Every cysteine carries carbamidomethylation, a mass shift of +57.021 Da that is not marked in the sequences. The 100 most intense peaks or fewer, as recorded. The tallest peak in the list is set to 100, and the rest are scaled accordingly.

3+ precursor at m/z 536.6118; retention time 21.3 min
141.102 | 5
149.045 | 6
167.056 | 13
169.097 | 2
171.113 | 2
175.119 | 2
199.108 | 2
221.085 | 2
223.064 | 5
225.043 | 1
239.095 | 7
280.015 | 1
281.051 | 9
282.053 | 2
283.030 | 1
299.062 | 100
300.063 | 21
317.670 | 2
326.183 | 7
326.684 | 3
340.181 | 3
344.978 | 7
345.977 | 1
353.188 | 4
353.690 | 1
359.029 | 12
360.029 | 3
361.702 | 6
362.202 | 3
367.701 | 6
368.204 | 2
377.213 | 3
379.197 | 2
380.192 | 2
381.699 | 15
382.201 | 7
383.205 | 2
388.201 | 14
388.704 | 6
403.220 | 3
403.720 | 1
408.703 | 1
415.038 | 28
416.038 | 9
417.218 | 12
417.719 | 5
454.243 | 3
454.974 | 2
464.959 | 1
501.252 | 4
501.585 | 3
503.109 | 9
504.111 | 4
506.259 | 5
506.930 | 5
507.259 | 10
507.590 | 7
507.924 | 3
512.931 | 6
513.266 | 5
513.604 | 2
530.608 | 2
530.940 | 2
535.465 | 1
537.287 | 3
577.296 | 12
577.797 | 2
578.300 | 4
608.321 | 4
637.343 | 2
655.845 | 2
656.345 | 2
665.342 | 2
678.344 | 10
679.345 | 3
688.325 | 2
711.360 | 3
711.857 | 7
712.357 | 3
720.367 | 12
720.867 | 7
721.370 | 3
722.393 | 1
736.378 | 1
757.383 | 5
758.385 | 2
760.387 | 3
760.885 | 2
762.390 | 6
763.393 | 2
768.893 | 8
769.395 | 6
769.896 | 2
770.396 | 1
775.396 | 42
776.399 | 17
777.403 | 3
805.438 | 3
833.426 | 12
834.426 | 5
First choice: APERPGPQPTAETTR (prob. 99%)
PTMs: none
Chemical formula: C67H110N22O24
Calculated monoisotopic mass: 1606.8063 Da
Organism: Homo sapiens
Precursor neutral mass: 1606.814 Da
Order not shown by the fragments: P5-G6
Ions assigned: 141.10 -> a2+; 169.10 -> b2+; 175.12 -> y1+; 353.19 -> b7++; 353.69 -> b7++ M+1; 377.21 -> y3+; 379.20 -> y7-H2O++; 380.19 -> internal PGPQ; 383.21 -> internal PER; 388.20 -> y7++; 388.70 -> y7++ M+1; 408.70 -> b8-NH3++; 417.22 -> b8++; 417.72 -> b8++ M+1; 454.24 -> b4+; 506.26 -> y4+; 507.26 -> b10-H2O++; 512.93 -> y14+++; 513.27 -> y14+++ M+1; 513.60 -> y14+++ M+2; 530.61 -> parent-H2O+++; 530.94 -> parent-NH3+++; 577.30 -> y5+; 578.30 -> y5+ M+1; 608.32 -> b6+; 655.85 -> y12++; 656.35 -> y12++ M+1; 678.34 -> y6+; 679.35 -> y6+ M+1; 711.36 -> y13-H2O++; 711.86 -> y13-NH3++; 712.36 -> y13-NH3++ M+1; 720.37 -> y13++; 720.87 -> y13++ M+1; 721.37 -> y13++ M+2; 757.38 -> y7-H2O+; 758.39 -> y7-H2O+ M+1; 760.39 -> y14-NH3++; 760.89 -> y14-NH3++ M+1; 768.89 -> y14++; 769.40 -> y14++ M+1; 769.90 -> y14++ M+2; 770.40 -> y14++ M+3; 775.40 -> y7+; 776.40 -> y7+ M+1; 777.40 -> y7+ M+2; 805.44 -> a8+; 833.43 -> b8+; 834.43 -> b8+ M+1

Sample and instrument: The sample derives from Homo sapiens. Acquired with HCD fragmentation.